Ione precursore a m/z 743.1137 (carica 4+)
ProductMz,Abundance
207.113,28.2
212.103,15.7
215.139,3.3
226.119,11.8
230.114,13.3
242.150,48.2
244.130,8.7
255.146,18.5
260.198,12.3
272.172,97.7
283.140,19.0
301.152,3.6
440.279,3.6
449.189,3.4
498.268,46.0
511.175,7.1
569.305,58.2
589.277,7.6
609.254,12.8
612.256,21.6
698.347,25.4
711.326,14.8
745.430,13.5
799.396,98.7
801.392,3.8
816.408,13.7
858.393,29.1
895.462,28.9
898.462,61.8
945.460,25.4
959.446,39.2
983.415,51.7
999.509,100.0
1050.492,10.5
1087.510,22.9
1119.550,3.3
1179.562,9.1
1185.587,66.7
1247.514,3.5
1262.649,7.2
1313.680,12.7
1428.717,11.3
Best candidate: VAAASAAQSLHC[Carbamidomethyl]QM[Oxidation]VDKWTVTEAPEPR
Certainty: fairly confident, 90%
Modified residues: carbamidomethylation on C12 and oxidation on M14
Calculated monoisotopic mass: 2968.4171 Da
Matched intensity: 64%
Measured neutral mass: 2968.426 Da
Residues the ladder does not order: V1-A3, A4-L10, H11-V15, P24-E25, P26-R27
Peak annotations: {"int(AAS-H2O)": 212.103, "int(AAS)": 230.114, "b3": 242.150, "int(DK)": 244.130, "y2-NH3": 255.146, "y2": 272.172, "int(AAAS)": 301.152, "y4": 498.268, "y5": 569.305, "y6": 698.347, "y7": 799.396, "y8": 898.462, "y9": 999.509, "y17++": 1050.492, "y10": 1185.587, "y11": 1313.680, "y12": 1428.717}

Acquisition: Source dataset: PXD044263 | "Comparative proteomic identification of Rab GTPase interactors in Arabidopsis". Origin (species): Arabidopsis thaliana. The study sought candidate interactors of post-Golgi Rab GTPases in Arabidopsis roots. GFP-tagged RAB-A5c, RAB-A2a and RAB-G3f were pulled down with anti-GFP beads from crosslinked microsomes, with untagged wild-type Col-0 plants as control, about three replicates per line. Interactor lists were ranked by comparing the proteomes. Protein cleavage by trypsin. MS used: Q Exactive.